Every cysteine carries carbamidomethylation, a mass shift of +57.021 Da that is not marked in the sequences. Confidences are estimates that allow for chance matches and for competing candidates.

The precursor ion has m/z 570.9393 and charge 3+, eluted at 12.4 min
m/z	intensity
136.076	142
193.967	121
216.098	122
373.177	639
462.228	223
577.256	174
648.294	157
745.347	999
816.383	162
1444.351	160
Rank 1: AHQTIESQAPADTADR
Certainty: 90%
Molecular formula: C69H111N23O28
Monoisotopic mass: 1709.7969 Da
Precursor mass error: -0.5 ppm
Matched intensity: 85%
Bond coverage: 5 of 15
Protein match: Acetolactate synthase (CCNA_02185, A0A0H3CA17)
Precursor neutral mass: 1709.796 Da
Termini: one end was not made by the enzyme
Order not shown by the fragments: A1-Q8, T13-R16
What each peak is: 216.098 is int SQ, 373.177 is y7++, 462.228 is y4, 577.256 is y5, 648.294 is y6, 745.347 is y7, 816.383 is y8

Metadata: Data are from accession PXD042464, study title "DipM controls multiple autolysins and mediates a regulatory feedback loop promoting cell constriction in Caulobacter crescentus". The material is from Caulobacter vibrioides. Recorded for this sample: strain: NA1000 derivative; material: cells; extract: anti-FLAG co-immunoprecipitation after formaldehyde crosslinking. Protein cleavage by trypsin. Fragment spectra were generated by HCD and measured on Q Exactive Plus.